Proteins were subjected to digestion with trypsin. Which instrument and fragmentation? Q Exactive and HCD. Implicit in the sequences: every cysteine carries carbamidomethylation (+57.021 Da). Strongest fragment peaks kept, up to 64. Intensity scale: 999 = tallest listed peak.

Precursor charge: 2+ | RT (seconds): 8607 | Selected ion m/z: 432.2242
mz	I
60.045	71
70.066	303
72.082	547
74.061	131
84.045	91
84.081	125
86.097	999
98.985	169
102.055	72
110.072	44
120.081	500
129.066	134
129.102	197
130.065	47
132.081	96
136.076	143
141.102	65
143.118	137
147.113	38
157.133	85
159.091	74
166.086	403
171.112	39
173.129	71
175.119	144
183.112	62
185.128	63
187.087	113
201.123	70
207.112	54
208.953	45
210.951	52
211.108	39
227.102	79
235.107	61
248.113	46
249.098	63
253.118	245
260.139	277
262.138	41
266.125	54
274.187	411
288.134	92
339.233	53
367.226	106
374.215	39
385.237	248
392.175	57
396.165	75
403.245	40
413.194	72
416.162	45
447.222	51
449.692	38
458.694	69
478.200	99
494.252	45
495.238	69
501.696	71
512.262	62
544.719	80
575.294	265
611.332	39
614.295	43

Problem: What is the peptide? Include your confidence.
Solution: QHFVVSF, probability 0.95

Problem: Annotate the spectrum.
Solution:
- immonium V, 72.082
- immonium F, 120.081
- y1, 166.086
- y2, 253.118
- immonium Q-NH3, 84.045
- b3-NH3, 396.165
- b3, 413.194
- immonium S, 60.045
- b4-NH3, 495.238
- b2-NH3, 249.098
- b4, 512.262
- y2-H2O, 235.107
- b2, 266.125
- b2-H2O, 248.113
- b4-H2O, 494.252
- immonium H, 110.072
- b5, 611.332